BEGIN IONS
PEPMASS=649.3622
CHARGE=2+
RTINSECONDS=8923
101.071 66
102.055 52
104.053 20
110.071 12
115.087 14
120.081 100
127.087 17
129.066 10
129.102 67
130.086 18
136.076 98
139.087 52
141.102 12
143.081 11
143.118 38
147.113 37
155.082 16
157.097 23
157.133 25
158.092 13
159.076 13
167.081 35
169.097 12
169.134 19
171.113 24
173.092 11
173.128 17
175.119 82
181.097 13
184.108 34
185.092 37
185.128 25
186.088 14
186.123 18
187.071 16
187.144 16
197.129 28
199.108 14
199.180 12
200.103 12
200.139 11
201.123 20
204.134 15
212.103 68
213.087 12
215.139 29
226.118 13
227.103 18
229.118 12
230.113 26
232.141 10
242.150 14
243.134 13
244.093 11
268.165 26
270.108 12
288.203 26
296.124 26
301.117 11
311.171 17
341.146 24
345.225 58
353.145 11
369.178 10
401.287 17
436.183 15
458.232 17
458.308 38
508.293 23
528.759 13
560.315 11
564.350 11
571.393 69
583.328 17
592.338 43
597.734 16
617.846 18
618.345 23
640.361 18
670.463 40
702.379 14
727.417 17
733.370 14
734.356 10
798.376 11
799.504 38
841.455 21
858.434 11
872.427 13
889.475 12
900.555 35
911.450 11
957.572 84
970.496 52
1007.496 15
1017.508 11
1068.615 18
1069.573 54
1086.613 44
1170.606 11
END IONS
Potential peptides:
- [Carbamidomethyl]-GPEGTEVILGLR (80%)
Neutral mass: 1296.710 Da
Fragment ions: 175.12 = y1; 288.20 = y2; 345.23 = y3; 458.31 = y4; 571.39 = y5; 670.46 = y6; 799.50 = y7; 900.56 = y8; 957.57 = y9; 1086.61 = y10; 592.34 = y11++; 212.10 = b2; 341.15 = b3; 158.09 = y1-NH3; 1068.62 = y10-H2O; 583.33 = y11-H2O++; 184.11 = a2; 102.06 = immonium E

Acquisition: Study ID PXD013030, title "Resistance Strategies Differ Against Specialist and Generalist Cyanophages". Sample details: organism: Synechococcus; treatment: cyanophage infection. Cleaved with trypsin. The instrument in this experiment was Q Exactive; ions were fragmented by HCD.